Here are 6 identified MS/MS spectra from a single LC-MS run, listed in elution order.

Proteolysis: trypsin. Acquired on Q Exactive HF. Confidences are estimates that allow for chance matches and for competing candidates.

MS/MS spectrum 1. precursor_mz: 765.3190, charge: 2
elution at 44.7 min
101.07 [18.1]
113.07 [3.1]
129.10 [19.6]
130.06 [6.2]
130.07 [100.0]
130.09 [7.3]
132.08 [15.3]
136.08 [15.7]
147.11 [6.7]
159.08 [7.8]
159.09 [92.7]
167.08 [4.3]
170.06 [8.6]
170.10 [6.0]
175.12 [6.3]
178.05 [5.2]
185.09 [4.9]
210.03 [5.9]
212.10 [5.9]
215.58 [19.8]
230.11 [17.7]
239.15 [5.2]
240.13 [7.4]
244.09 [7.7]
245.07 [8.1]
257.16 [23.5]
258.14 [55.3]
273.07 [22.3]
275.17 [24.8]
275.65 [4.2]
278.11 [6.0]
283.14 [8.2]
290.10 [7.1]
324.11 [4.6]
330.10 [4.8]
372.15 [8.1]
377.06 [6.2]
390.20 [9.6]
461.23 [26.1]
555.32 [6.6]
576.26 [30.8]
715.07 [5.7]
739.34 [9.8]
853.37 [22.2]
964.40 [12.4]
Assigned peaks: 159.09 (Imm-W) | 258.14 (y_2-17) | 576.26 (y_5) | 461.23 (y_4) | 275.17 (y_2) | 257.16 (y_2-18) | 853.37 (y_7) | 129.10 (y_1-18) | 101.07 (Imm-Q) | 230.11 (internal-TQ) | 136.08 (Imm-Y) | 964.40 (y_8-17) | 739.34 (y_6) | 390.20 (y_3) | 159.08 (internal-GT) | 244.09 (internal-DQ) | 130.09 (y_1-17) | 290.10 (b_2) | 147.11 (y_1) | 278.11 (internal-NY) | 212.10 (internal-TQ-18)
Assignment: WCGTTQNYDADQK
ID confidence: fairly confident, 90%

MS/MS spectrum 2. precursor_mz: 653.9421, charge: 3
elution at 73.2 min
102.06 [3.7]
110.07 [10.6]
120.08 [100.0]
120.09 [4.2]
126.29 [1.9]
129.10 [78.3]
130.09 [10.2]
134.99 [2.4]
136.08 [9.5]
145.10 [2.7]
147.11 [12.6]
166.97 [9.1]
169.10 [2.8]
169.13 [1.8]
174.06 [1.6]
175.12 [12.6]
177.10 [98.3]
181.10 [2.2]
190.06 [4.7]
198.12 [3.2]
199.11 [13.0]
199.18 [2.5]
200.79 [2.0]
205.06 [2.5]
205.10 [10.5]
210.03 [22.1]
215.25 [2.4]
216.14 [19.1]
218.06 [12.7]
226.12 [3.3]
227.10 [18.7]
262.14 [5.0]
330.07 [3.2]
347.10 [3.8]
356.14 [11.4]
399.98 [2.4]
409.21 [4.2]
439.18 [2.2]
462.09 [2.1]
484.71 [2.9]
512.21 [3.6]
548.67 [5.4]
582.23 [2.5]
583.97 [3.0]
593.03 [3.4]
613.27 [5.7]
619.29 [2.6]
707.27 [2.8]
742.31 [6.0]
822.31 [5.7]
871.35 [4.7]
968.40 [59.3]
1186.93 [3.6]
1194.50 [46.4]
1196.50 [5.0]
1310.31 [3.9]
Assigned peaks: 120.08 (Imm-F) | 177.10 (a_2) | 129.10 (y_1-18) | 968.40 (y_8) | 1194.50 (y_10) | 216.14 (internal-SK) | 227.10 (internal-PE) | 199.11 (internal-PE-28) | 218.06 (internal-NC) | 147.11 (y_1) | 356.14 (internal-EPE) | 205.10 (b_2) | 130.09 (y_1-17) | 742.31 (y_6) | 613.27 (y_5) | 262.14 (y_2) | 190.06 (internal-NC-28) | 871.35 (y_7) | 409.21 (y_3) | 347.10 (internal-NCE) | 102.06 (Imm-E) | 512.21 (y_4) | 198.12 (internal-SK-18) | 484.71 (y_8^2) | 707.27 (internal-PEETCF) | 205.06 (internal-TC)
Assignment: GFNCESKPEPEETCFDK
ID confidence: fairly confident, 90%

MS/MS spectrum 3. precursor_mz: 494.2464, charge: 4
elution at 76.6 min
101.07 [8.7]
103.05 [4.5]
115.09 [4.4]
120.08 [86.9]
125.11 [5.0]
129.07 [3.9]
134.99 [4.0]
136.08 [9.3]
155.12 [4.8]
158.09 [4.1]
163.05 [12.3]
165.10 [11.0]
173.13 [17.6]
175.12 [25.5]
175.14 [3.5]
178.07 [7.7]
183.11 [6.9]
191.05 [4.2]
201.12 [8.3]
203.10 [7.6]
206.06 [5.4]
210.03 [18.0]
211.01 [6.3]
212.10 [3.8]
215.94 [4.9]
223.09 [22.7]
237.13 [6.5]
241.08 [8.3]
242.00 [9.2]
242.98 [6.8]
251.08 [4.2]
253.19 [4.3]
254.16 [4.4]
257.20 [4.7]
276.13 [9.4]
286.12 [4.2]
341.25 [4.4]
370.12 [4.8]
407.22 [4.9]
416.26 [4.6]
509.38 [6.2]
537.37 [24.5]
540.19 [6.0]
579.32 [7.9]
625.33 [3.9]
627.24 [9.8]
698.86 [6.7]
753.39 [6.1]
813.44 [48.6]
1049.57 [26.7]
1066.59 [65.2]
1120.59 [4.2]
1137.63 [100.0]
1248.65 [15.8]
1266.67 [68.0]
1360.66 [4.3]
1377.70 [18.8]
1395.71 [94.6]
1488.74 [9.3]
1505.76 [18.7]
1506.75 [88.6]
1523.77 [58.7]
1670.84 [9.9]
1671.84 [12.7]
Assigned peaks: 1137.63 (y_9) | 1395.71 (y_11) | 1506.75 (y_12-17) | 120.08 (Imm-F) | 1266.67 (y_10) | 1066.59 (y_8) | 1523.77 (y_12) | 813.44 (y_6) | 1049.57 (y_8-17) | 175.12 (y_1) | 223.09 (internal-CF-28) | 1377.70 (y_11-18) | 1505.76 (y_12-18) | 173.13 (a_2) | 1671.84 (y_13 isotope) | 163.05 (internal-SC-28) | 1670.84 (y_13) | 276.13 (internal-FQ) | 136.08 (Imm-Y) | 101.07 (Imm-Q) | 201.12 (b_2) | 579.32 (y_4) | 183.11 (b_2-18) | 753.39 (y_12-18^2) | 407.22 (y_6^2) | 416.26 (y_3) | 254.16 (internal-PR) | 286.12 (b_3-18) | 191.05 (internal-SC) | 251.08 (internal-CF) | 158.09 (y_1-17) | 625.33 (y_10-17^2)
Assignment: LSCFQEEAPRPHYQLR
ID confidence: fairly confident, 90%

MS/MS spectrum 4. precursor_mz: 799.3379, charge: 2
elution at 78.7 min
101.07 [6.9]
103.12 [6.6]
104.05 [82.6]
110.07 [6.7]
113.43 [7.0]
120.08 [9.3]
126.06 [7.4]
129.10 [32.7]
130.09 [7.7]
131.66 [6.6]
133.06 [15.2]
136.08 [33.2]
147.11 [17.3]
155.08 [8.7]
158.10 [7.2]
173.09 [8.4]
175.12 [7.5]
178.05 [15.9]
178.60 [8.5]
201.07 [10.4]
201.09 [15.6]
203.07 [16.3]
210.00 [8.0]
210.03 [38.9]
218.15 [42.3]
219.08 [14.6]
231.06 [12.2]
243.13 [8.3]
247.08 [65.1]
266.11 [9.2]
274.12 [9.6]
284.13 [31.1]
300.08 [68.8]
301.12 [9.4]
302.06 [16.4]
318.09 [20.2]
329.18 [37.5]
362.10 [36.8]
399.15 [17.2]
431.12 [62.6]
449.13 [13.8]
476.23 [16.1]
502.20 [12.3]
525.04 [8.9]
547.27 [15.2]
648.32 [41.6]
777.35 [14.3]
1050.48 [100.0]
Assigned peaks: 1050.48 (y_10) | 104.05 (Imm-M) | 300.08 (internal-DDS-18) | 247.08 (b_2) | 431.12 (b_4-18) | 218.15 (y_2) | 648.32 (y_6) | 329.18 (y_3-18) | 362.10 (b_3) | 129.10 (y_1-18) | 318.09 (internal-DDS) | 147.11 (y_1) | 203.07 (internal-DS) | 476.23 (y_4) | 201.09 (internal-AE) | 547.27 (y_5) | 219.08 (a_2) | 449.13 (b_4) | 231.06 (internal-DD) | 274.12 (internal-GCL) | 155.08 (internal-TA-18) | 173.09 (internal-TA) | 243.13 (internal-LE) | 130.09 (y_1-17)
Assignment: MDDSVGCLETAEEAK
ID confidence: fairly confident, 90%

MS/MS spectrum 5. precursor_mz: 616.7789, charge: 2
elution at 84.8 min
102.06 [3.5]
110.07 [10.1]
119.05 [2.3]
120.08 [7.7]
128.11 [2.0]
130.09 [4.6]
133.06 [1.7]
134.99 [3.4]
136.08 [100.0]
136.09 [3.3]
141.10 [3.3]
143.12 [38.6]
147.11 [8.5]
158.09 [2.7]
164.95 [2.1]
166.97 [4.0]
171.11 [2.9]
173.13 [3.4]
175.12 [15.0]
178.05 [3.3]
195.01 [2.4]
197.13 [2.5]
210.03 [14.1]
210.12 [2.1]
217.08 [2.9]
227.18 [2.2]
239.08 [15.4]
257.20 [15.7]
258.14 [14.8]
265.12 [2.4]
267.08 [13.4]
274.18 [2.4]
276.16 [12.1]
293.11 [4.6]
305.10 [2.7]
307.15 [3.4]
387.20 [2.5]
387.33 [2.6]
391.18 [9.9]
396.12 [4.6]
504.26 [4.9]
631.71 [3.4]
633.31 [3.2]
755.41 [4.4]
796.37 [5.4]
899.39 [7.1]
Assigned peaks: 136.08 (Imm-Y) | 143.12 (a_2) | 239.08 (internal-YC-28) | 258.14 (y_2-18) | 267.08 (internal-YC) | 276.16 (y_2) | 391.18 (y_3) | 147.11 (y_1) | 899.39 (y_7) | 796.37 (y_6) | 504.26 (y_4) | 396.12 (internal-CYE) | 293.11 (internal-YE) | 130.09 (y_1-17) | 102.06 (Imm-E) | 633.31 (y_5) | 171.11 (b_2) | 265.12 (internal-YE-28)
Assignment: GLYCYELDEK
ID confidence: fairly confident, 90%

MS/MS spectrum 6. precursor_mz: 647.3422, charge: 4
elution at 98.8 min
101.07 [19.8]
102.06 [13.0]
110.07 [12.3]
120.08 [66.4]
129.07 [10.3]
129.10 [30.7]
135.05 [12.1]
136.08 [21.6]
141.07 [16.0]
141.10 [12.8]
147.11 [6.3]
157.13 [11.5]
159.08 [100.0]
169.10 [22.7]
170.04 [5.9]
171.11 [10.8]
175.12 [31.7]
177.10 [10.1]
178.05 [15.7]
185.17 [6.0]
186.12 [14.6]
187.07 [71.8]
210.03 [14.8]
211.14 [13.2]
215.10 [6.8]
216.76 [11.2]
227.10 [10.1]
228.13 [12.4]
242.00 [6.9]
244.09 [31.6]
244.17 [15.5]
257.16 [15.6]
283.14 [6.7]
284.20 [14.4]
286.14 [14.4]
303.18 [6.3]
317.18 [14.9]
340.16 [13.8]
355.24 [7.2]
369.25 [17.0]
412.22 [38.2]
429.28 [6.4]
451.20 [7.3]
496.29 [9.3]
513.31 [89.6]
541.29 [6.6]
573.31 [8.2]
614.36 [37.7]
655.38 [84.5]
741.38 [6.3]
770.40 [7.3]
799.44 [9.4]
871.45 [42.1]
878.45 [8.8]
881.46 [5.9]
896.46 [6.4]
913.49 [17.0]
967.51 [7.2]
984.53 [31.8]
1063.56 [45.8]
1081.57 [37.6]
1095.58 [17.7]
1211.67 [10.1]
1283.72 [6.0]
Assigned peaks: 513.31 (y_4) | 120.08 (Imm-F) | 1063.56 (y_10-18) | 614.36 (y_5) | 1081.57 (y_10) | 984.53 (y_9) | 175.12 (y_1) | 101.07 (Imm-Q) | 913.49 (y_8) | 257.16 (y_4^2) | 286.14 (internal-VDA) | 340.16 (internal-PANG) | 102.06 (Imm-E) | 799.44 (y_7) | 496.29 (y_4-17) | 967.51 (y_9-17) | 283.14 (internal-PAN) | 541.29 (y_10^2) | 896.46 (y_8-17) | 303.18 (y_2)
Assignment: TKTETITGFQVDAIPANGQTPIQR
ID confidence: fairly confident, 90%
Formula: C112H184N32O38
Monoisotopic mass: 2585.3449 Da
Matched intensity: 37%